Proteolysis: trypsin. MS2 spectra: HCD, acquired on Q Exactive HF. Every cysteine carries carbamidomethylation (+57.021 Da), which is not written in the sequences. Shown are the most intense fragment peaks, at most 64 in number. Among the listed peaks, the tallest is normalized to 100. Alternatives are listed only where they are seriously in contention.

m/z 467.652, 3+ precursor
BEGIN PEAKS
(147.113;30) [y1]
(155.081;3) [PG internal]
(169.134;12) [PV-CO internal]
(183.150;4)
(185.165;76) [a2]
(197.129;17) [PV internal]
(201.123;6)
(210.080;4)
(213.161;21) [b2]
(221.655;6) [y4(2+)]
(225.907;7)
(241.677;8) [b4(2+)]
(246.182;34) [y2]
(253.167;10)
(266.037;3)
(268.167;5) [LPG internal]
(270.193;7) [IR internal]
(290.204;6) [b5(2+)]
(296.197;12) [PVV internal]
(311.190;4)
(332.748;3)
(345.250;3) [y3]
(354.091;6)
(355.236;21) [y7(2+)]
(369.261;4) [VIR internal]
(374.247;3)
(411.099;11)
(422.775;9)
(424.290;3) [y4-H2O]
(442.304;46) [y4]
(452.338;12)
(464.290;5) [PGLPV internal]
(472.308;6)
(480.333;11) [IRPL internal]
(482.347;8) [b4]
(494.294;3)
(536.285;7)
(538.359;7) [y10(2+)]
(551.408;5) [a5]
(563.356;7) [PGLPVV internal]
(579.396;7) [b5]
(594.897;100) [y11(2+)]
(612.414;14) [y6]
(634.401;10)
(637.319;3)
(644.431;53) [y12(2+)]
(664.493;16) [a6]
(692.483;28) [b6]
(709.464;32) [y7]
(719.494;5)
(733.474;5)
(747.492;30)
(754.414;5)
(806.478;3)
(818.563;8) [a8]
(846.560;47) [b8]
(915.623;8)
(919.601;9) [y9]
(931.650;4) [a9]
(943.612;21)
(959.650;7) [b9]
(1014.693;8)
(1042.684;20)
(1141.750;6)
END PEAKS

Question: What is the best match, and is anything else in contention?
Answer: IVIRPLPGLPVVK (very strong)

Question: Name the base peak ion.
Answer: The annotation at m/z 594.897 is y11(2+), which stands for the last 11 residues (IRPLPGLPVVK), charge 2+.